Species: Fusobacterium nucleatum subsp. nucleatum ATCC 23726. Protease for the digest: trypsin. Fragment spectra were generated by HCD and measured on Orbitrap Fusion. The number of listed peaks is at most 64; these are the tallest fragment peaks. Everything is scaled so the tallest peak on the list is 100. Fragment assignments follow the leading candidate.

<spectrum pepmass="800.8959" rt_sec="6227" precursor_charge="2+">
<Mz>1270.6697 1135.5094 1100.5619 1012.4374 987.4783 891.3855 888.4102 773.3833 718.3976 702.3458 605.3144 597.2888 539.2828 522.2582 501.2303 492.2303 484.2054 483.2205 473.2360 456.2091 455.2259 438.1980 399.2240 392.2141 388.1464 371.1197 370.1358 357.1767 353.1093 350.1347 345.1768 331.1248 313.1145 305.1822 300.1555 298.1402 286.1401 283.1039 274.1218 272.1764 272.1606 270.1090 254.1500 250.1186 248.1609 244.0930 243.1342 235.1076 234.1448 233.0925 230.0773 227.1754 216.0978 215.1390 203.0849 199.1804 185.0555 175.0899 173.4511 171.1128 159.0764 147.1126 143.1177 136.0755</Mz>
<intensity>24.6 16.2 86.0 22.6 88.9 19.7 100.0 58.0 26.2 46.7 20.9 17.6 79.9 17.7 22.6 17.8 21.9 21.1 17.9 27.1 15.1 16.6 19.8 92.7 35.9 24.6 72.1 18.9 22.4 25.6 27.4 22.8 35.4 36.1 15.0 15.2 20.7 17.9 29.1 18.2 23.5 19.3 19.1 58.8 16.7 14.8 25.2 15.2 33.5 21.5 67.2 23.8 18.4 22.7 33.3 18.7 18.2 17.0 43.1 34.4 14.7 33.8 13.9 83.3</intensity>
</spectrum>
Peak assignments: 888.4102 y8, 392.2141 y4, 987.4783 y9, 1100.5619 y10, 136.0755 imm Y, 539.2828 y5, 370.1358 b4-H2O, 230.0773 b2, 773.3833 y7, 702.3458 y6, 305.1822 y3, 388.1464 b4, 313.1145 b3-H2O, 147.1126 y1, 350.1347 internal-DAY, 371.1197 b4-NH3, 1270.6697 y12, 227.1754 internal-LL, 272.1606 internal-TGL, 331.1248 b3, 501.2303 b5, 484.2054 b5-NH3, 483.2205 b5-H2O, 286.1401 internal-VDA, 399.2240 internal-LVDA, 254.1500 internal-TGL-H2O, 199.1804 internal-LL-CO, 216.0978 internal-NT, 473.2360 a5, 522.2582 y5-NH3, 597.2888 b6-NH3, 248.1609 y2, 235.1076 internal-AY, 159.0764 internal-TG
Best match: DNTGLLVDAYFSGTK
Confidence: 99%
Could also be: none close
PTMs: none
Chemical formula: C71H109N17O25
Monoisotopic mass: 1599.7781 Da
Mass error: -0.5 ppm
Intensity explained: 65%
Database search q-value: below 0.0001
Protein match: Glycerol kinase (glpK, Q8RHZ9)
Position in protein: 125-139
Organism: Fusobacterium nucleatum
Order taken from the database: D1-N2
Further peaks fit a co-eluting peptide: LGETFPERDTYEMILLEESK (3+, m/z 800.73): 171.1128 b2, 234.1448 y2, 300.1555 b3, 492.2303 y4, 605.3144 y5, 718.3976 y6